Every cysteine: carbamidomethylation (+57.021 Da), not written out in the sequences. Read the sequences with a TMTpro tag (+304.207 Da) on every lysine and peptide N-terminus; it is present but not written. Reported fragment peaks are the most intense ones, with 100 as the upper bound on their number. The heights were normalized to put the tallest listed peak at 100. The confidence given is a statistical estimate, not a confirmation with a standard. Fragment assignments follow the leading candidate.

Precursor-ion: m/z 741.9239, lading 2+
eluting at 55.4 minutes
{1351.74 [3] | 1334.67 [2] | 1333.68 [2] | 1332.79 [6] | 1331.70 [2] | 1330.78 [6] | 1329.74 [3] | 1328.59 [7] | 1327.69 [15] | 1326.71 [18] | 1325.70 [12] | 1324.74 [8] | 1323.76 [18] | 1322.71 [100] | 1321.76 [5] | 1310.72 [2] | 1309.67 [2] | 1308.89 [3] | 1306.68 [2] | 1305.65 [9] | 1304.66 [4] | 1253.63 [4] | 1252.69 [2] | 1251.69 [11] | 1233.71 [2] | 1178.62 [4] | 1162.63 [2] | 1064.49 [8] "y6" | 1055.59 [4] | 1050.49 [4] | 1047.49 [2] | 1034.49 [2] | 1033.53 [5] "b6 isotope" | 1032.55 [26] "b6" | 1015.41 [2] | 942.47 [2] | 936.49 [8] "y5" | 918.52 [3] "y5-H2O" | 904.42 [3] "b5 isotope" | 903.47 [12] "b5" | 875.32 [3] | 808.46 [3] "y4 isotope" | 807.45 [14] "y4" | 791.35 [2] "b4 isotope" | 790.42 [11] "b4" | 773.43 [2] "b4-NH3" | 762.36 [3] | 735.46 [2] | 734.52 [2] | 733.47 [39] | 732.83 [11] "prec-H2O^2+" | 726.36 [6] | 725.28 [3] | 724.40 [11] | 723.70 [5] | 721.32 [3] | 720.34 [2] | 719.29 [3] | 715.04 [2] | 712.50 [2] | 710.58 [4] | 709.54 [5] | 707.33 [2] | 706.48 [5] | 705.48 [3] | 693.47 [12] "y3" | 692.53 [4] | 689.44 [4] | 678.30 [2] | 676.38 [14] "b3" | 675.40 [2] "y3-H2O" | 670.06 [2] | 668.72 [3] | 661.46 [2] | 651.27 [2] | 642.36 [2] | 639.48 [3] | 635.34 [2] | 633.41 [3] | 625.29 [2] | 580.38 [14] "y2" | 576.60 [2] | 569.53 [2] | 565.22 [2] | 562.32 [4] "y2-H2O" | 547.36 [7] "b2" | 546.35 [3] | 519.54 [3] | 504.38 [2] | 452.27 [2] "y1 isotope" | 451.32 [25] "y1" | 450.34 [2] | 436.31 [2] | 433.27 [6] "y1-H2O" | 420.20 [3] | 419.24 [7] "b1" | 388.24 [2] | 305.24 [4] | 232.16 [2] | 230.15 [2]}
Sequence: NQENLEK (prob. 99%)
Molecular formula: C51[13C]14H109N13[15N]4O21; Monoisotopic mass: 1481.8335 Da; Precursor error: -0.2 ppm; Share of listed intensity explained: 31%; Cleavages seen: 6 of 6; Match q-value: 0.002; Taxon: Homo sapiens; Measured neutral mass: 1481.833 Da

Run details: Derived from Homo sapiens. The sample: strain: HEK293; material: streptavidin pulldown of cell lysate; extract: biotinylated proteins (BASU proximity labelling, streptavidin enrichment); mixed conditions: ZIKV sfRNA-BoxB or control RNA motif, Zika virus or mock infection. Protease: trypsin. Mass spectrometer: Q Exactive HF. Fragmentation method: CID. The fragment scans are low resolution (about ±0.5 m/z).